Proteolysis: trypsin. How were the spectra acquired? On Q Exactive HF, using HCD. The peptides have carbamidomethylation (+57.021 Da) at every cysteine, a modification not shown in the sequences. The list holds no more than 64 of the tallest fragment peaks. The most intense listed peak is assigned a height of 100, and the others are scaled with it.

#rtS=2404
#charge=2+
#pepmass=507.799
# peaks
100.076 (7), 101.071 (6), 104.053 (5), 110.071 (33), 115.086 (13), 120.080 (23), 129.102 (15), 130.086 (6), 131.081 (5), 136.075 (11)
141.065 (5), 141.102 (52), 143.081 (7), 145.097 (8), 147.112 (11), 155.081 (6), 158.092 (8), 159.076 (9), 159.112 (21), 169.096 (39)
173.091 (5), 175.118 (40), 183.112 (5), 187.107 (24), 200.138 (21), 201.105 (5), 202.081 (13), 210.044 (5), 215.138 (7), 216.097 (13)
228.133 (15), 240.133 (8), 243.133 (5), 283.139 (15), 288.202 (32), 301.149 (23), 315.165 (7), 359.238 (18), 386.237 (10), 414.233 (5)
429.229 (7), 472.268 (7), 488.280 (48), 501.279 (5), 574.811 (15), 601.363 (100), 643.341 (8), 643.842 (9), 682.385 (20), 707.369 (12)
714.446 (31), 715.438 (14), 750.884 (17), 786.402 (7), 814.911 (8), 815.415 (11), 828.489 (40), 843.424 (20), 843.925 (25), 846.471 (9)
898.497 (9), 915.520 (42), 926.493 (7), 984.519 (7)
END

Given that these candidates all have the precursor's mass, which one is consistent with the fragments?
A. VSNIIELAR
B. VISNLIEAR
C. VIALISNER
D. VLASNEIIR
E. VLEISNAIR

Choice A, VSNIIELAR.

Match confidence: 0.99
Annotated peaks: 158.09 = y1-NH3, 159.11 = a2, 169.10 = b2-H2O, 175.12 = y1, 187.11 = b2, 200.14 = int(NI-CO), 202.08 = int(SN), 215.14 = int(IE-CO), 228.13 = int(NI), 243.13 = int(IE), 283.14 = b3-H2O, 301.15 = b3, 315.17 = int(SNI), 359.24 = y3, 386.24 = a4, 414.23 = b4, 488.28 = y4, 601.36 = y5, 714.45 = y6, 828.49 = y7, 898.50 = y8-NH3, 915.52 = y8